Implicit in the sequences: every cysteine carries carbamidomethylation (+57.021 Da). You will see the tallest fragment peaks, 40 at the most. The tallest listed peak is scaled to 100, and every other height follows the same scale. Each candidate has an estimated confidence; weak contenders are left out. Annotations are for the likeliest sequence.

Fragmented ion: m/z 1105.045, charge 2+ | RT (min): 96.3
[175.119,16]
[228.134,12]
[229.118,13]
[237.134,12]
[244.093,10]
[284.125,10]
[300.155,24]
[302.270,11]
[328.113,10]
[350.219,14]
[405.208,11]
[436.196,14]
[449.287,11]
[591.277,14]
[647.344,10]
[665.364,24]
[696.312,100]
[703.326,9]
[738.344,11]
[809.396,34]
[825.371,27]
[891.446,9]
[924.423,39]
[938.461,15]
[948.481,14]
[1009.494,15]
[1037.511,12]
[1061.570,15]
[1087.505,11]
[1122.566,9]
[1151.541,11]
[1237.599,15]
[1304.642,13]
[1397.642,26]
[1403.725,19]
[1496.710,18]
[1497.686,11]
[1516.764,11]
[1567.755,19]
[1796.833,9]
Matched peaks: y9 825.371, y14 1397.642, b3 300.155, y16 1567.755, y15 1496.710, y10 938.461, y13 1237.599, y11 1009.494, y7 591.277, b2 229.118, y8 738.344, y5 405.208, b10 1087.505, internal-GEG 244.093, y12 1122.566, y18 1796.833
Possible peptides:
#1 VEALTQAVCDLALSFGEGGGSK (confidence 99%)
Modifications: only the fixed ones | Molecular formula: C94H153N25O34S | Calculated mass: 2208.0732 Da | Intensity explained: 36% | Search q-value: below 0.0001 | Order not fixed by the main ion series: V1-E2, T5-Q6, G16-E17, G18-K22

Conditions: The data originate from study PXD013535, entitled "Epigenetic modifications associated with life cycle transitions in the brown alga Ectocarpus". Taxon: Ectocarpus siliculosus. Conditions of this sample: strain: Ec32; material: histones from isolated nuclei; extract: acid-extracted histones, SDS-PAGE gel band, protease digest. Proteolysis was carried out with trypsin. Mass spectrometer: Q Exactive HF-X. Fragmentation method: HCD.